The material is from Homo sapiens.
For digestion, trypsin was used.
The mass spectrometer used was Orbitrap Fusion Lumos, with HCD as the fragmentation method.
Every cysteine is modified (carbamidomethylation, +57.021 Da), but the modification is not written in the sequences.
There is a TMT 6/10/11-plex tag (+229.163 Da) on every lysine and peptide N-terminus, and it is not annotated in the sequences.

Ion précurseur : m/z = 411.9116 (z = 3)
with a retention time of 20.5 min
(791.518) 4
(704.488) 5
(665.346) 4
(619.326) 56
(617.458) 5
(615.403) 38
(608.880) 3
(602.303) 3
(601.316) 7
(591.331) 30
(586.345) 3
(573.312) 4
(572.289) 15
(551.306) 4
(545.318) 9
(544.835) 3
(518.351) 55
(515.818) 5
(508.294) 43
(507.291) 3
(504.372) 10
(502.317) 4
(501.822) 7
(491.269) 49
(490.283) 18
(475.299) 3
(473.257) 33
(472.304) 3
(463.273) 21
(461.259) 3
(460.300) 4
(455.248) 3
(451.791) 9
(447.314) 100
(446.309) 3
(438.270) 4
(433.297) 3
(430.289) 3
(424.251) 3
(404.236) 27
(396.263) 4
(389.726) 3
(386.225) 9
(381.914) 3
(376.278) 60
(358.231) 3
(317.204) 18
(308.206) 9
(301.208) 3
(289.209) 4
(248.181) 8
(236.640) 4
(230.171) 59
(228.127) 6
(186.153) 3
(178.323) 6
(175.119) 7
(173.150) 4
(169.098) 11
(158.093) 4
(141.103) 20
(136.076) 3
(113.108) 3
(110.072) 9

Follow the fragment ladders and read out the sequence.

Precursor record: m/z 411.9116 | charge 3+ | neutral mass 1232.713 Da.

From a start of water plus a proton (19.018), the y ions read from the C-terminal end:
y1 376.278: +357.260 = K(+229.16)
y2 447.314: +71.036 = A
y3 518.351: +71.037 = A
y4 615.403: +97.052 = P
Difference between MH+ and the last y ion: 618.32 = an unresolved gap

Take a proton (1.007) as the start and read the b series from the N-terminus:
b1 317.204: +316.197 = S with the terminal +229.16
b2 404.236: +87.032 = S
b3 491.269: +87.033 = S
b4 619.326: +128.057 = Q

Result: SSSQPAAK, 1232.713 Da (calculated).

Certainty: very high
Peaks accounted for: 141.103 internal PA-CO, 169.098 internal PA, 230.171 whole tag, 289.209 a1, 308.206 y4++, 317.204 b1, 376.278 y1, 386.225 b2-H2O, 404.236 b2, 430.289 y2-NH3, 447.314 y2, 463.273 a3, 473.257 b3-H2O, 491.269 b3, 518.351 y3, 591.331 a4, 601.316 b4-H2O, 602.303 b4-NH3, 615.403 y4, 619.326 b4